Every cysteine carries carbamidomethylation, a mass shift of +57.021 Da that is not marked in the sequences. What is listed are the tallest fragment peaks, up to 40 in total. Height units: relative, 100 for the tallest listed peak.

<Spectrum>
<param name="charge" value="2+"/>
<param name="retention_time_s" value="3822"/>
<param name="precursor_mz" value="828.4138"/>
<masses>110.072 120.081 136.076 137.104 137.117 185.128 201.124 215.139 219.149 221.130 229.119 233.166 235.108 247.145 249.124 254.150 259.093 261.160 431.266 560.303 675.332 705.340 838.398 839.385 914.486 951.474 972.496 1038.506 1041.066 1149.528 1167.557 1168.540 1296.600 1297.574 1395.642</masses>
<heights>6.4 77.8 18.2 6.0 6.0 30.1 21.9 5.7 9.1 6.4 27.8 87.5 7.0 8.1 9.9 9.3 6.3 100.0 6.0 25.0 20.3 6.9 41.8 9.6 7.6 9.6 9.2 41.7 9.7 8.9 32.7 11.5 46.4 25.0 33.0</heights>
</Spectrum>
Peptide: IFVEESIYDEFVR(+10.01)
Confidence: 0.99
Lower-ranked matches: none
Monoisotopic mass: 1654.8118 Da; Share of listed intensity explained: 84%; Bond coverage: 10 of 12; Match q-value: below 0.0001; From protein: Aldehyde dehydrogenase 1A1 (ALDH1A1, P00352); Residues: 309-321; Stretches of unproven order: I1-F2, F11-V12
Marked peaks: 185.13 is y1 | 431.27 is y3 | 560.30 is y4 | 675.33 is y5 | 838.40 is y6 | 951.47 is y7 | 1038.51 is y8 | 1167.56 is y9 | 1296.60 is y10 | 1395.64 is y11 | 261.16 is b2 | 705.34 is b6 | 1149.53 is y9-H2O | 233.17 is a2 | 201.12 is internal-SI | 219.15 is internal-FV-CO | 229.12 is internal-VE | 247.15 is internal-FV | 259.09 is internal-EE | 120.08 is immonium F | 136.08 is immonium Y

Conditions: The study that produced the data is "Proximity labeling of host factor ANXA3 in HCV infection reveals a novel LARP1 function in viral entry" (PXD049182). Experimental condition: organism: Homo sapiens; hepatitis C virus; strain: Huh7.5; material: cell lysate streptavidin pull-down; extract: biotinylated proteins, streptavidin enrichment, in-gel trypsin digest. The proteins underwent trypsin digestion. Fragmentation was carried out by HCD, with Q Exactive as the instrument.